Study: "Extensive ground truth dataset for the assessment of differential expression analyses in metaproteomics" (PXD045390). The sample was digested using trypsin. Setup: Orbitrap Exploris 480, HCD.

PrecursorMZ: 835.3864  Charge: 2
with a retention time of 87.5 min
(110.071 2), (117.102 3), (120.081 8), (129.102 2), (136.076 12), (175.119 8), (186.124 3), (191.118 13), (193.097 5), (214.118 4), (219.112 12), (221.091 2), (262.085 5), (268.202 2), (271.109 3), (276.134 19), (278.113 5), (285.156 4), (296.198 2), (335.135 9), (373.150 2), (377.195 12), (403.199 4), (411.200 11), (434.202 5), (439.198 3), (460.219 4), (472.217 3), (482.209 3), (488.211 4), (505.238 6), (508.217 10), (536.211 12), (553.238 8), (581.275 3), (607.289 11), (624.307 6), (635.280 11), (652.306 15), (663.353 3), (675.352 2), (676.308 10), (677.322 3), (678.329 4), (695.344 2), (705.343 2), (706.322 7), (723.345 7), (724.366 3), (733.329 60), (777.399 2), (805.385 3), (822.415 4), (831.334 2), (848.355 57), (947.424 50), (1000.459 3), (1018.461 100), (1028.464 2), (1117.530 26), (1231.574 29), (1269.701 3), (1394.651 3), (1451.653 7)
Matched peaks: 1018.461 y10; 733.329 y7; 848.355 y8; 947.424 y9; 1231.574 y12; 1117.530 y11; 276.134 b3; 652.306 b6; 191.118 a2; 536.211 b5-NH3; 219.112 b2; 377.195 y3; 136.076 immonium Y; 635.280 b6-NH3; 411.200 a4; 607.289 y12-H2O^2+; 676.308 y6; 335.135 internal GYN; 175.119 y1; 120.081 immonium F; 553.238 b5; 1451.653 y14; 723.345 b7; 706.322 b7-NH3; 193.097 internal GY-CO; 434.202 internal GYNV; 278.113 internal YN; 285.156 internal NVA; 822.415 b8; 214.118 internal NV; 186.124 internal NV-CO; 439.198 b4; 1000.459 y10-H2O; 805.385 b8-NH3; 221.091 internal GY; 831.334 y8-NH3
Candidate: AFGYNVAVDGPSDAMR
Match probability: 0.99
Alternatives: n/a
Modified residues: none | Formula: C72H108N20O24S | Calculated monoisotopic mass: 1668.7566 Da | Share of listed intensity explained: 86% | Bonds covered: 11 of 15 | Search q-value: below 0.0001 | Observed mass: 1668.758 Da